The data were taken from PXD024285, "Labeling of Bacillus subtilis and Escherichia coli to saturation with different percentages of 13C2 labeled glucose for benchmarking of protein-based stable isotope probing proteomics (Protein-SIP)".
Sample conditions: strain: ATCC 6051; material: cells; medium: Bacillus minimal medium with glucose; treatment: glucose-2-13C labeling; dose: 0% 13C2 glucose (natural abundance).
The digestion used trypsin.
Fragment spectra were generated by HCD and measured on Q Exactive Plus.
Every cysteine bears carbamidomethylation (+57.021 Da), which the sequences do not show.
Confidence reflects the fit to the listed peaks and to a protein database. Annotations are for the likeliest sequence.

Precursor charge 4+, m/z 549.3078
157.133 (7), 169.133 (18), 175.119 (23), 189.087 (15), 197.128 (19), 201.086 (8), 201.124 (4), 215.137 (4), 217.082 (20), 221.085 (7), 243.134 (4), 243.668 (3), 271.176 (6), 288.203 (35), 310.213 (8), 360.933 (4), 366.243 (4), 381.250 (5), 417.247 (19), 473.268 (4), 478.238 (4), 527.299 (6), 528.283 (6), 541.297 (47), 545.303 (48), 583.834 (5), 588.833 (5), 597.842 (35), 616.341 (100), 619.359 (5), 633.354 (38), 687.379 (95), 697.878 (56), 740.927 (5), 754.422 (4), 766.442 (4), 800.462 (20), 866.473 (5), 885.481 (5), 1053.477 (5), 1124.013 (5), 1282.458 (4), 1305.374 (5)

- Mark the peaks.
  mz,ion
175.119,y1+
288.203,y2+
417.247,y3+
545.303,y4+
616.341,y5+
687.379,y6+
800.462,y7+
217.082,b2+
473.268,b4+
541.297,b10++
597.842,b11++
633.354,b12++
697.878,b13++
754.422,b14++
271.176,y2-NH3+
527.299,y4-H2O+
588.833,b11-H2O++
189.087,a2+
169.133,int PV-CO
197.128,int PV
201.086,int AE
201.124,int SL
215.137,int EL-CO
243.134,int EL
310.213,int LPV
381.250,int PVLA

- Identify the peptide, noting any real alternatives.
  SEKKPDSLPVLAELAAQEIR
Posterior probability: 0.99

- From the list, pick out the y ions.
  y1, y2, y3, y4, y5, y6 and y7.

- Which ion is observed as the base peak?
  mz=616.341; ion=y5+; description=the last 5 residues (AQEIR), charge 1+

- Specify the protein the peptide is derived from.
  Repressor Rok (rok, O34857, Bacillus subtilis), residues 55 to 74.